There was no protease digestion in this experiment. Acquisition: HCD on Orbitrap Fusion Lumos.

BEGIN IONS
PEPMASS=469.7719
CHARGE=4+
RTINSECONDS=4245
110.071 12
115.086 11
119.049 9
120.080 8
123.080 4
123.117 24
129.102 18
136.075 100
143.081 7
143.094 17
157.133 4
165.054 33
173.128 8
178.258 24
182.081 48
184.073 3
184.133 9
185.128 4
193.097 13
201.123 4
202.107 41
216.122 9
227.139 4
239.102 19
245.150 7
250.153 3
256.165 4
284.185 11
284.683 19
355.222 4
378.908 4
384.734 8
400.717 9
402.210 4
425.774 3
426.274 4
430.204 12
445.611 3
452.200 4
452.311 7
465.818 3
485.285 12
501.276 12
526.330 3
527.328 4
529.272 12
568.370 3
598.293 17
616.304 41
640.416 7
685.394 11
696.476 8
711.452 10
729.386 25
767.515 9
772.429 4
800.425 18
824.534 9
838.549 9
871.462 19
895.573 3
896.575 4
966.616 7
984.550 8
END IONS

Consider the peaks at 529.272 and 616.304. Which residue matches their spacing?
With a residue mass of 87.032, serine (S) matches the gap of 87.032.

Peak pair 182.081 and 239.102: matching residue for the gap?
The separation is 57.021, consistent with glycine (G) at residue mass 57.021.

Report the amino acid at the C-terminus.
That is tyrosine (Y).

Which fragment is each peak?
182.08  y(1)
239.10  y(2)
430.20  b(4)
529.27  b(5)
616.30  b(6)
729.39  b(7)
800.43  b(8)
400.72  b(8)++
871.46  b(9)
984.55  b(10)
598.29  b(6)-H2O
402.21  a(4)
501.28  a(5)
772.43  a(8)
115.09  AA-CO internal
143.08  AA internal
157.13  LA-CO internal
173.13  SL-CO internal
185.13  LA internal
201.12  SL internal
256.17  LAA internal
136.08  imm. Y

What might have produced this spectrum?
1. ERSGVSLAALKKALAAAGY	98%

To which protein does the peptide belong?
Histone H1.4 (H1-4, P10412), residues 53 to 71; it is shared, with other genes numbering 2.